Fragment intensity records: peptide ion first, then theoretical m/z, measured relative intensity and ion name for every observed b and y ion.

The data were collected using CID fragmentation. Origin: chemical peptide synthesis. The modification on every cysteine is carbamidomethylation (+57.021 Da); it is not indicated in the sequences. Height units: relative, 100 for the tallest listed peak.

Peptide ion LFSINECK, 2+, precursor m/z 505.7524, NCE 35
261.160=23 b2
307.143=4 y2
348.192=4 b3
375.676=1 y6++
436.186=2 y3
449.210=5 y7++
461.276=2 b4
550.229=13 y4
575.319=1 b5
663.313=7 y5
704.361=1 b6
750.345=100 y6
897.413=5 y7

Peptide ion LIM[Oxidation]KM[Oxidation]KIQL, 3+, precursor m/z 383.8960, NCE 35
132.102=11 y1
227.175=22 b2
260.160=1 y2
324.691=1 y5++
325.174=11 b5++
374.211=10 b3
388.739=2 y6++
389.222=1 b6++
445.764=6 b7++
462.256=100 y7++
501.340=18 y4
502.306=13 b4
509.793=49 b8++
518.798=44 y8++

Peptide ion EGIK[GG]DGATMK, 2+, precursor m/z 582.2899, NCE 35
187.071=2 b2
254.133=5 y5++
278.153=15 y2
300.155=3 b3
379.201=29 y3
432.716=42 y7++
450.238=7 y4
489.258=39 y8++
507.260=71 y5
509.237=2 b9++
517.769=15 y9++
542.293=8 b4
622.286=100 y6
657.320=8 b5
714.342=2 b6
785.379=3 b7
864.424=25 y7
886.427=3 b8
977.508=1 y8
1017.467=7 b9

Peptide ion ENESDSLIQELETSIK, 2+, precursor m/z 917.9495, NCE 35
347.229=6 y3
373.135=2 b3
448.277=17 y4
575.194=4 b5
577.319=27 y5
662.226=3 b6
688.369=1 y12++
690.403=25 y6
731.885=2 y13++
775.310=13 b7
796.407=7 y14++
819.446=36 y7
853.428=9 y15++
888.395=19 b8
947.504=100 y8
1016.453=7 b9
1060.589=73 y9
1145.496=8 b10
1173.672=22 y10
1258.580=9 b11
1260.705=29 y11
1375.731=12 y12
1387.622=9 b12
1462.764=15 y13
1488.670=4 b13
1575.702=1 b14
1591.806=4 y14
1688.786=2 b15

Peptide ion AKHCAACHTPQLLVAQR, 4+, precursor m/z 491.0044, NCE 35
175.119=1 y1
237.145=8 y4++
293.687=4 y5++
303.178=6 y2
350.229=1 y6++
374.215=41 y3
421.522=27 b11+++
459.217=58 b12+++
462.785=7 y8++
468.700=2 b8++
473.283=83 y4
497.229=7 b4
513.309=1 y9++
519.224=2 b9++
529.934=13 b14+++
553.613=3 b15+++
586.367=17 y5
587.959=3 y15+++
596.299=1 b16+++
631.779=35 b11++
688.322=100 b12++
699.451=4 y6
744.864=38 b13++
794.398=3 b14++

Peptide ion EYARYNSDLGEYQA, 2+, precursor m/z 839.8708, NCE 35
293.113=2 b2
364.150=5 b3
381.177=11 y3
442.698=1 b7++
510.219=3 y4
520.251=3 b4
567.241=12 y5
585.265=2 b10++
649.786=10 b11++
658.299=2 y11++
680.325=13 y6
683.315=8 b5
693.818=8 y12++
731.318=13 b12++
775.350=9 y13++
795.352=100 y7
797.358=12 b6
882.384=7 y8
884.390=7 b7
996.427=3 y9
999.417=13 b8
1112.501=36 b9
1159.490=3 y10
1169.522=6 b10
1298.565=38 b11
1315.591=3 y11
1386.628=2 y12
1461.628=18 b12

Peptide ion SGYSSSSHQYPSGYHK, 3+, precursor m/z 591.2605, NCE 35
308.124=12 b3
344.674=12 y6++
395.156=5 b4
426.206=2 y7++
447.235=2 y3
461.188=2 b9++
482.188=2 b5
490.235=2 y8++
504.257=2 y4
558.765=6 y9++
569.220=1 b6
602.281=5 y10++
645.797=12 y11++
663.273=2 b13++
688.341=40 y6
689.313=79 y12++
732.829=100 y13++
793.311=1 b8
813.334=6 b15++
814.360=71 y14++
842.871=15 y15++
851.405=4 y7
921.370=4 b9
979.463=1 y8
1084.433=6 b10

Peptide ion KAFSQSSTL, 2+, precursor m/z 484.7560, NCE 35
200.139=5 b2
233.150=26 y2
320.182=8 y3
325.169=1 b6++
347.208=30 b3
368.685=3 b7++
407.214=26 y4
419.209=17 b8++
434.240=14 b4
535.272=11 y5
562.298=50 b5
622.304=34 y6
649.330=22 b6
736.362=42 b7
769.373=13 y7
837.410=100 b8
840.410=3 y8

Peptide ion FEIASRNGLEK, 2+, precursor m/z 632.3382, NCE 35
276.155=6 y2
277.118=36 b2
389.239=2 y3
390.202=8 b3
402.222=2 y7++
437.741=10 y8++
446.261=5 y4
461.239=3 b4
494.283=100 y9++
559.285=21 b10++
560.304=9 y5
704.373=9 b6
716.405=7 y6
803.437=30 y7
818.416=6 b7
874.474=50 y8
875.437=26 b8
987.558=32 y9
988.521=48 b9
1116.601=3 y10
1117.564=47 b10

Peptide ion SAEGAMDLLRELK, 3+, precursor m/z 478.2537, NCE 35
159.076=19 b2
260.197=6 y2
288.119=8 b3
386.258=6 y6++
443.771=8 y7++
509.292=11 y8++
545.341=11 y4
573.321=62 y10++
587.282=6 b11++
637.842=100 y11++
673.361=8 y12++

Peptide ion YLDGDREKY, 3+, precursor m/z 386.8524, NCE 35
182.081=5 y1
277.155=14 b2
298.164=3 y4++
441.701=100 y7++
489.238=2 b8++
498.243=47 y8++